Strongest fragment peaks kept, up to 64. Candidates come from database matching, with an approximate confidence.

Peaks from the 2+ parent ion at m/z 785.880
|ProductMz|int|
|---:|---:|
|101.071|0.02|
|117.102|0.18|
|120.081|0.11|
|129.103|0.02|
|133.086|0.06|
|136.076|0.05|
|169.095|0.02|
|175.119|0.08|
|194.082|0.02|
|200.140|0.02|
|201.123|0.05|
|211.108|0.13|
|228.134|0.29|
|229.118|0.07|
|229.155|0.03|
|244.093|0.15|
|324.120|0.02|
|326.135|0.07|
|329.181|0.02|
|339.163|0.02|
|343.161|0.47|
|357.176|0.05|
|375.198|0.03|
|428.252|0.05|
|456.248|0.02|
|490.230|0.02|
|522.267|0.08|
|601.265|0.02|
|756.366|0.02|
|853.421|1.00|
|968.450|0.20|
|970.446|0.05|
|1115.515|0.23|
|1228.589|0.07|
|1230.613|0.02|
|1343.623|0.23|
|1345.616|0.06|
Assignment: VQDLFDPAYFAER
Estimated confidence: 99%
PTMs: none
Molecular formula: C73H103N17O22
Theoretical neutral mass: 1569.7464 Da
Share of listed intensity explained: 87%
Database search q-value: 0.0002
Stretches of unproven order: V1-Q2, A8-Y9, A11-E12
Assigned peaks:
101.071,imm Q
120.081,imm F
136.076,imm Y
169.095,PA internal
175.119,y1
200.140,a2
201.123,DL-CO internal
211.108,b2-NH3
228.134,b2
229.118,DL internal
244.093,QD internal
326.135,b3-NH3
343.161,b3
357.176,QDL internal
375.198,y3
428.252,a4
456.248,b4
522.267,y4
756.366,y6
853.421,y7
968.450,y8
1115.515,y9
1228.589,y10
1343.623,y11

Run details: Protein cleavage by trypsin. Fragmentation: HCD; instrument: Q Exactive HF.